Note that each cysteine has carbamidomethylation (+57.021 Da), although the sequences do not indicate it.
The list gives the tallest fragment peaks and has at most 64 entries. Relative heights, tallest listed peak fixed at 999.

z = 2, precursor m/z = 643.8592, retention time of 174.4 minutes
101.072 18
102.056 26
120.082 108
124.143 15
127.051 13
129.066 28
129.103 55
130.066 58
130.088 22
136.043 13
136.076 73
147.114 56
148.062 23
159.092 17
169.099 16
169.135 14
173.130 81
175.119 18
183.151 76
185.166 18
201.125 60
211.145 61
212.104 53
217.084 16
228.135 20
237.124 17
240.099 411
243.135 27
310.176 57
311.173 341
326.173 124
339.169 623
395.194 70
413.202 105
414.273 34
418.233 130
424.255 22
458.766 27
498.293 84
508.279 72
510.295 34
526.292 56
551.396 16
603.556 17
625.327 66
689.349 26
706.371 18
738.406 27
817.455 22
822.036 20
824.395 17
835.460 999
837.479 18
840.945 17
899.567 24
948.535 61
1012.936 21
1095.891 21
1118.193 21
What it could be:
#1 (pyro)-QQVLPLDSIYK, almost certain
Chemical formula: C60H95N13O18 | Calculated monoisotopic mass: 1285.6918 Da | Matched intensity: 78% | Protein: Structural maintenance of chromosomes flexible hinge domain-containing protein 1 (SMCHD1, A6NHR9) | Protein positions: 1771-1781 | Species: Homo sapiens | Measured neutral mass: 1285.704 Da
Identified fragments:
147.114	y1 +K
310.176	y2 +Y
510.295	y4 +SI
625.327	y5 +D
738.406	y6 +L
835.460	y7 +P
418.233	y7^2
240.099	b2 +(pyro)-QQ
339.169	b3 +V
129.103	y1-18
130.088	y1-17
817.455	y7-18
212.104	a2
311.173	a3
173.130	internal-SI-28
183.151	internal-LP-28
201.125	internal-SI
211.145	internal-LP
228.135	internal-QV
326.173	internal-PLD
413.202	internal-PLDS
526.292	internal-PLDSI
689.349	internal-PLDSIY
101.072	imm Q
136.076	imm Y

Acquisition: Taxon: Homo sapiens. Experimental condition: method: Q Exactive, LC-MS/MS. The proteins underwent trypsin digestion. How were the ions fragmented? By HCD.